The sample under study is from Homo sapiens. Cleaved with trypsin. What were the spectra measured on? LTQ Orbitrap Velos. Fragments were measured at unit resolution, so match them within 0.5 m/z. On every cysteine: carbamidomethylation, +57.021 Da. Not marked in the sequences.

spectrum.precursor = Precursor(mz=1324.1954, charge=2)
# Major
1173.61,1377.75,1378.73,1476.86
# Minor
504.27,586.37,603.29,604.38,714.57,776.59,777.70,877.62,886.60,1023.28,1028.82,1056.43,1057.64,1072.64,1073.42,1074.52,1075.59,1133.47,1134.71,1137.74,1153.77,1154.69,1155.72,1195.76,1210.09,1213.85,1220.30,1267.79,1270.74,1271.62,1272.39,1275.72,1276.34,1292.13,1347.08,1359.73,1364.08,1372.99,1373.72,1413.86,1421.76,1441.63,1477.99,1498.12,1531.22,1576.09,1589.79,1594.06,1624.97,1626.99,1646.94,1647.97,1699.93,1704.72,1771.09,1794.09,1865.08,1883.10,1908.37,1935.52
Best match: AWFVVPENEPLVLYIYGAPQDVK
Posterior probability: 90%
Other possibilities: -
Chemical formula: C128H187N27O34 | Calculated monoisotopic mass: 2646.3734 Da | Error: +1.1 ppm | Backbone bonds with an ion: 8 of 22 | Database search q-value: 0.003 | From protein: FYVE, RhoGEF and PH domain-containing protein 1 (FGD1, P98174) | Species: Homo sapiens | Order not fixed by the main ion series: A1-W2, F3-V4, P6-E9, P10-L13, Y14-I15, G17-A18, P19-K23
Annotated peaks: b13-H2O = 1476.86; b9 = 1072.64; y18²⁺ = 1023.28; y14 = 1576.09; y5 = 586.37; y21²⁺ = 1195.76; y8 = 877.62; b5 = 603.29; y10 = 1153.77; y7 = 714.57; b4 = 504.27; b15 = 1771.09